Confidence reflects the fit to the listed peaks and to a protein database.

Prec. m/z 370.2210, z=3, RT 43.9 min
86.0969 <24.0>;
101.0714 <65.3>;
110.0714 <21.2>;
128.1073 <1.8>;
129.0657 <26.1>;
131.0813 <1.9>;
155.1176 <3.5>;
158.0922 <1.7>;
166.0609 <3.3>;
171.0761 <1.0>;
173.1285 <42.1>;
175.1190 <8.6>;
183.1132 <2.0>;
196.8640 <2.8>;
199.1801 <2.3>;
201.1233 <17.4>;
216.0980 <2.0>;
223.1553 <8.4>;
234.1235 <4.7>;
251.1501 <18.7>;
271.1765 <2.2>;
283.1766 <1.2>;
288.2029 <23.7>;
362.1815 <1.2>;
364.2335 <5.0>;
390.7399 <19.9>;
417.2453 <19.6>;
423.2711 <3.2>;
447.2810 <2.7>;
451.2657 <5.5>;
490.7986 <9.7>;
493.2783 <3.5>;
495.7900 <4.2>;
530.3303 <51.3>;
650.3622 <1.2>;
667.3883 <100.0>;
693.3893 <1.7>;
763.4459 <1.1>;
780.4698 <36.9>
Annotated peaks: 86.10 = imm L/I | 101.07 = a2 | 110.07 = imm H | 129.07 = b2 | 158.09 = y1-NH3 | 173.13 = int. SI-CO | 175.12 = y1 | 183.11 = int. SI-H2O | 201.12 = int. SI | 216.10 = b3 | 223.16 = int. LH-CO | 251.15 = int. LH | 271.18 = y2-NH3 | 288.20 = y2 | 364.23 = int. ILH | 390.74 = y6^2+ | 417.25 = y3 | 447.28 = y7^2+ | 451.27 = int. SILH | 490.80 = y8^2+ | 493.28 = int. LHIE | 530.33 = y4 | 650.36 = y5-NH3 | 667.39 = y5 | 763.45 = y6-NH3 | 780.47 = y6
First choice: GASILHIELR
Assignment confidence: 99%
Elemental formula: C49H85N15O14
Monoisotopic mass: 1107.6400 Da
Precursor error: +1.0 ppm
Intensity explained: 94%
From protein: Flavoprotein domain-containing protein (SMACR_07817, A0A8S8ZSH6)
Residues: 114-123
Protein's organism: Sordaria macrospora
Order taken from the database: G1-A2

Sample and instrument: The sample derives from Sordaria macrospora. Enzyme used for proteolysis: trypsin.